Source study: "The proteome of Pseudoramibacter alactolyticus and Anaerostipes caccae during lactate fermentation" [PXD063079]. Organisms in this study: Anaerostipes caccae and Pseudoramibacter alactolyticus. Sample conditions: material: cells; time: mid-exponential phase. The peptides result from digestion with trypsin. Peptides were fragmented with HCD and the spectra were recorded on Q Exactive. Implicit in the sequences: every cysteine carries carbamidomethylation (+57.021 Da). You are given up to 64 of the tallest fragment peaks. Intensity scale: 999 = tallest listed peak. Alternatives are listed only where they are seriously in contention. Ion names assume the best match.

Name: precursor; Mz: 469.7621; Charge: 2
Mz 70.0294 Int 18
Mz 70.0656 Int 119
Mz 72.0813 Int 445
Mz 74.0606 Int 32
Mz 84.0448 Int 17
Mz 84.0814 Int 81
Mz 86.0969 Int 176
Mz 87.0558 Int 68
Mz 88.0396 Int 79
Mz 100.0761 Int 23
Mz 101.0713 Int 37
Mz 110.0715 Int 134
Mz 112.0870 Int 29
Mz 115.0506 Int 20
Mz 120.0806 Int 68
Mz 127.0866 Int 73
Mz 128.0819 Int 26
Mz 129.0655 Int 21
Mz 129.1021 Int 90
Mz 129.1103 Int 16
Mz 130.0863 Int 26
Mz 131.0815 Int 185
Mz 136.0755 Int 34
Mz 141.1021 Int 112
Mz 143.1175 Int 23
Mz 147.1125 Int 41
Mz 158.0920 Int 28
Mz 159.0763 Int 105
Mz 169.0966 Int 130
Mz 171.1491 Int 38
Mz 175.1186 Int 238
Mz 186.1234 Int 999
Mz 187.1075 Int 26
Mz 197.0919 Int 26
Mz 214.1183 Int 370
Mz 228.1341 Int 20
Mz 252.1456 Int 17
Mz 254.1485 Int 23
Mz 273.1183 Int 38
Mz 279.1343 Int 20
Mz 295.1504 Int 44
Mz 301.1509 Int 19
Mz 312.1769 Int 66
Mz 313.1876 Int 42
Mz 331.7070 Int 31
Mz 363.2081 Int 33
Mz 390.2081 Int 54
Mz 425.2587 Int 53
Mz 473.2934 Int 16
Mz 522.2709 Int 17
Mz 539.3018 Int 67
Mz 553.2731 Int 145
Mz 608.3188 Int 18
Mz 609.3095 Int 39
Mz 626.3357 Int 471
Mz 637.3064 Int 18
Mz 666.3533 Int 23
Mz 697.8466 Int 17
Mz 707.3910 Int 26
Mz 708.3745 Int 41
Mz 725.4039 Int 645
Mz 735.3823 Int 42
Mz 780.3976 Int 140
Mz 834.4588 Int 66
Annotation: 175.1186 is y1 +R, 312.1769 is y2 +H, 425.2587 is y3 +I, 539.3018 is y4 +N, 626.3357 is y5 +S, 725.4039 is y6 +V, 363.2081 is y6++, 214.1183 is b2 +NV, 313.1876 is b3 +V, 158.0920 is y1-NH3, 295.1504 is y2-NH3, 608.3188 is y5-H2O, 609.3095 is y5-NH3, 707.3910 is y6-H2O, 708.3745 is y6-NH3, 197.0919 is b2-NH3, 87.0558 is a1, 186.1234 is a2, 169.0966 is internal-VS-H2O, 187.1075 is internal-VS, 228.1341 is internal-NI, 301.1509 is internal-VSN, 72.0813 is V immonium, 86.0969 is L/I immonium, 110.0715 is H immonium, 112.0870 is R-NH3 immonium
Proposed peptide: NVVSNIHR, 99%
Monoisotopic mass: 937.5094 Da
Intensity explained: 69%
Bonds covered: 6 of 7
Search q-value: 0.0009
From protein: Ethanolamine ammonia-lyase small subunit (eutC, E6MIA0)
Organism: Pseudoramibacter alactolyticus
Order not shown by the fragments: N1-V2